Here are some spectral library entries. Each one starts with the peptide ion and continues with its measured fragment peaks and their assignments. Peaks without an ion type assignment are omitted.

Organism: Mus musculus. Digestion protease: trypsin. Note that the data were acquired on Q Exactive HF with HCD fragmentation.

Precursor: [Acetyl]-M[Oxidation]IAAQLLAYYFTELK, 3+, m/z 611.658
101.071 10 Q immonium
102.056 9 E immonium
120.081 45 F immonium
129.103 8 y1-H2O
136.076 65 Y immonium
147.113 12 y1
185.129 9 internal IA
190.053 100 b1
200.102 8 internal AQ
260.194 7 y2
271.140 6 internal AAQ
303.137 23 b2
374.176 14 b3
384.223 8 internal IAAQ
445.211 14 b4
490.286 27 y4
509.273 7 b5-CH4SO
573.277 8 b5
637.357 30 y5
686.359 10 b6
800.419 31 y6
963.482 32 y7
1034.512 44 y8
1147.598 14 y9
1260.673 6 y10
Match probability: 0.99